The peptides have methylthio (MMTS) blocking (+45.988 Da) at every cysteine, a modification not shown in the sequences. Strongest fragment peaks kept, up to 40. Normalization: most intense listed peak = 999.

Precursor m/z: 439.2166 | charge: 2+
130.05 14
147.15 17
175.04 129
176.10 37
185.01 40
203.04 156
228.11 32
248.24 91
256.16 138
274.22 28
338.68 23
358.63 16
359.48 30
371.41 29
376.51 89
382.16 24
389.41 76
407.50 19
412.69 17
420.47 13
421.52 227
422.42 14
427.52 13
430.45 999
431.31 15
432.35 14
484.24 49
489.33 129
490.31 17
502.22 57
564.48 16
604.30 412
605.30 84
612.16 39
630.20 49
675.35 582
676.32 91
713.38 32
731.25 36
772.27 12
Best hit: DSADLQTK
Match probability: 99%
Alternative assignments: nothing close
PTMs: none | Chemical formula: C35H60N10O16 | Monoisotopic mass: 876.4189 Da | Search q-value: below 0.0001 | Protein: Thioredoxin domain-containing protein (BEMITA_LOCUS2214, A0A9P0A3Y2) | Residues: 7-14 | Organism: Bemisia tabaci | Measured neutral mass: 876.419 Da
Fragment annotation:
ion	m/z
precursor-H2O^2	430.45
y(6)	675.35
y(5)	604.30
b(2)	203.04
b(3)-H2O	256.16
a(2)	175.04
y(4)	489.33
y(2)	248.24
y(6) M+1	676.32
y(3)	376.51
y(5) M+1	605.30
b(5)	502.22
b(6)	630.20
b(5)-H2O	484.24
b(2)-H2O	185.01
b(6)-H2O	612.16
b(7)	731.25
b(7)-H2O	713.38
b(3)	274.22
y(1)	147.15
y(4) M+1	490.31

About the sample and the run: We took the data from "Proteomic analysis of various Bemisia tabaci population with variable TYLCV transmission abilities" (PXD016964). This sample is of Bemisia tabaci origin. The sample: material: whole adult insects; medium: cotton seedlings. Protease used: trypsin. The peptides were measured on LTQ Orbitrap Velos. Fragments were measured at unit resolution, so match them within 0.5 m/z.